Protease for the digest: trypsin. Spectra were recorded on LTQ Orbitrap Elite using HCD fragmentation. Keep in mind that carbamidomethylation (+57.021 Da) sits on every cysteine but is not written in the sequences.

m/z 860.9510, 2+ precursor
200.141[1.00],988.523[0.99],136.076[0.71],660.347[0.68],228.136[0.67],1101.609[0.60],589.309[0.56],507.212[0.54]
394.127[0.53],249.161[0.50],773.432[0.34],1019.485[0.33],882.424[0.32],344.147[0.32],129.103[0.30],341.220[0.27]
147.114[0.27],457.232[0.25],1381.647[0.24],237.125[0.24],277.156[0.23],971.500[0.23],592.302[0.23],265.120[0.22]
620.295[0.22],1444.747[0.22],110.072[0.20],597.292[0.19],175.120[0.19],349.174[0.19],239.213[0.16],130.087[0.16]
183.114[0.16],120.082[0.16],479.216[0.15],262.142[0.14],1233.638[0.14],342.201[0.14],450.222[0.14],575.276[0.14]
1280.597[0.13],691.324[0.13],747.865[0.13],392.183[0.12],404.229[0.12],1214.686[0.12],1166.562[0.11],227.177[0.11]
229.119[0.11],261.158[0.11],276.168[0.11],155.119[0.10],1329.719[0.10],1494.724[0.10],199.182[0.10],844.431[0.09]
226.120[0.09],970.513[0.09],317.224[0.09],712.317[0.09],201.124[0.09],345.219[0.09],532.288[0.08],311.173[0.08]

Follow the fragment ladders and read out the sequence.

The precursor ion at m/z 860.9510 carries charge 2+, so its neutral mass is 1719.887 Da.

Start at 19.018 (water plus a proton) and follow the y series from the C-terminus:
y1 175.120: +156.102 = R
y2 276.168: +101.048 = T
y3 404.229: +128.061 = Q
y4 532.288: +128.059 = Q
y5 589.309: +57.021 = G
y6 660.347: +71.038 = A
y7 773.432: +113.085 = L/I
y9 988.523: +215.091 = perhaps N + T, or Q + S (order unknown)
y10 1101.609: +113.086 = L/I
y11 1214.686: +113.077 = L/I
y12 1329.719: +115.033 = D
y13 1444.747: +115.028 = D
Subtract the last y ion from the whole peptide (MH+): 276.15 = perhaps L/I + Y (order unknown)

Series: b; read from: N-terminus; start: a proton (1.007):
b2 277.156: +276.149 = perhaps L/I + Y (order unknown)
b3 392.183: +115.027 = D
b4 507.212: +115.029 = D
b5 620.295: +113.083 = L/I

That gives [276.149]DDLL[215.091]LAGQQTR; these steps do not settle the rest. Mass does not tell L from I, so L stands for either.

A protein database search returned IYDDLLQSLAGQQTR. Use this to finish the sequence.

IY accounts for the 276.149 gap (calc. 276.147).
QS accounts for the 215.091 gap (calc. 215.091).
The peptide's calculated mass is 1719.879 Da.

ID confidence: 0.99
Ions assigned:
136.076,imm. Y
175.120,y1
183.114,internal-SL-18
199.182,internal-LL-28
201.124,internal-SL
227.177,internal-LL
229.119,internal-DL
249.161,a2
276.168,y2
277.156,b2
344.147,internal-DDL
392.183,b3
394.127,internal-YDD
404.229,y3
457.232,internal-DDLL
479.216,a4
507.212,b4
532.288,y4
589.309,y5
592.302,a5
620.295,b5
660.347,y6
773.432,y7
970.513,y9-18
971.500,y9-17
988.523,y9
1101.609,y10
1214.686,y11
1329.719,y12
1444.747,y13
Likely also present: NLLTNFHGLDFTSDK, 2+, precursor 861.43. Ions: y1 147.114, b2 228.136, y2 262.142, b3 341.220, y3 349.174, y4 450.222, y5 597.292, y6 712.317, y8 882.424, y9 1019.485, y10 1166.562, y11 1280.597, y12 1381.647, y13 1494.724